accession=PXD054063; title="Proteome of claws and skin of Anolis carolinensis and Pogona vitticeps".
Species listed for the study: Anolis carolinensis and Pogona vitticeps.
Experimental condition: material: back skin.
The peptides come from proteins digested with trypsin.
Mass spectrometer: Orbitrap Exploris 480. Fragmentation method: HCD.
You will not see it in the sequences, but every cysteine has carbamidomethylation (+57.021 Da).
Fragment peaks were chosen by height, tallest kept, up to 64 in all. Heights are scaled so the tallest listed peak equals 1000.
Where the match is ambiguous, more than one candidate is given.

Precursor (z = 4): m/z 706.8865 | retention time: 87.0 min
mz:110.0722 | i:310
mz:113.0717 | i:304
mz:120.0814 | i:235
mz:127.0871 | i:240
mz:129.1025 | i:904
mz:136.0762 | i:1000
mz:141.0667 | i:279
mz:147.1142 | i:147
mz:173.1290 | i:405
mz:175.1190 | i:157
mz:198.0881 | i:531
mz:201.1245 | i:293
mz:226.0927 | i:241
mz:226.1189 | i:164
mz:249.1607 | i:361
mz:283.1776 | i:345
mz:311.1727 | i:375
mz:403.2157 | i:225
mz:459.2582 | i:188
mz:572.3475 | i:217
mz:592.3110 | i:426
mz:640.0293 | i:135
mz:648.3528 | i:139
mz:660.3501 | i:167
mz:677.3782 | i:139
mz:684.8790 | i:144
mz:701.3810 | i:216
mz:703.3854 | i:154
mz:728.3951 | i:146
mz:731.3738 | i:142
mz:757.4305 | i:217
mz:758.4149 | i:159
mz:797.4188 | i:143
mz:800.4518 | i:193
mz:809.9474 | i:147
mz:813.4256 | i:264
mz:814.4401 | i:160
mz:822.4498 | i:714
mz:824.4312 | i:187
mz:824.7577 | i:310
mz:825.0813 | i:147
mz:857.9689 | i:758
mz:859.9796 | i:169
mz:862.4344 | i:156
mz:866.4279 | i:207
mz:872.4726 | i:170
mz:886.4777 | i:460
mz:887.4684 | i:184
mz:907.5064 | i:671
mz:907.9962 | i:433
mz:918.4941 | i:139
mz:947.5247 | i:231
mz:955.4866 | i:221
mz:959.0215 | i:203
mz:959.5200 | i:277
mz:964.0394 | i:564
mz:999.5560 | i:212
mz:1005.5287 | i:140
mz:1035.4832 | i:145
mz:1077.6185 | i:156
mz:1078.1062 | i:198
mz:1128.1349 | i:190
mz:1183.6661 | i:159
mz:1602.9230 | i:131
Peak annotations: 147.11 y1 +K; 459.26 y5; 572.35 y6 +I; 822.45 y16++; 857.97 y17++ +A; 907.51 y18++ +V; 964.04 y19++ +L; 1077.62 y21++ +NL; 1128.13 y22++ +T; 141.07 b1 +[Carbamyl]-P; 198.09 b2 +G; 311.17 b3 +I; 129.10 y1-H2O; 201.12 y2-NH3; 918.49 b17-H2O++; 113.07 a1; 283.18 a3; 226.12 internal APG; 120.08 immonium F
Suggested sequence: [Carbamyl]-PGIVCTNLLVAPGQRFSVKGDIPSGAK (confidence 0.75)
Measured neutral mass: 2823.517 Da